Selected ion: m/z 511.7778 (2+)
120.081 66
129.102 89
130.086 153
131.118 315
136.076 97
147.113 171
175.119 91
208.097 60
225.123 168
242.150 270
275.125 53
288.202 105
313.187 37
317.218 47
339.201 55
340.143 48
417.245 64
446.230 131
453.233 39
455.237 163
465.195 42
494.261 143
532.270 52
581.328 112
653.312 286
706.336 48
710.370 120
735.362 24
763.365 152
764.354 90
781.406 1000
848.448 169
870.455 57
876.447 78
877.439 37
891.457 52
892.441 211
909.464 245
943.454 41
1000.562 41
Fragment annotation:
mz,ion
781.406,y7
242.150,b2
909.464,y8
892.441,y8-NH3
147.113,y1
848.448,a8
225.123,b2-NH3
455.237,y8(2+)
130.086,y1-NH3
763.365,b7
446.230,y8-H2O(2+)
710.370,y6
581.328,y5
129.102,y1-H2O
876.447,b8
891.457,y8-H2O
706.336,b6
317.218,y3
465.195,int(AEIE[Cation:Na])
313.187,b3
735.362,a7
What it could be:
#1 LQAEIEGLK plus a sodium ion in place of a proton (+21.982 Da), site not determined, probability 90%
Organism: Homo sapiens | Precursor neutral mass: 1021.541 Da

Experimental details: The material is from Homo sapiens. Proteolytic enzyme: trypsin. Measured on Q Exactive (HCD).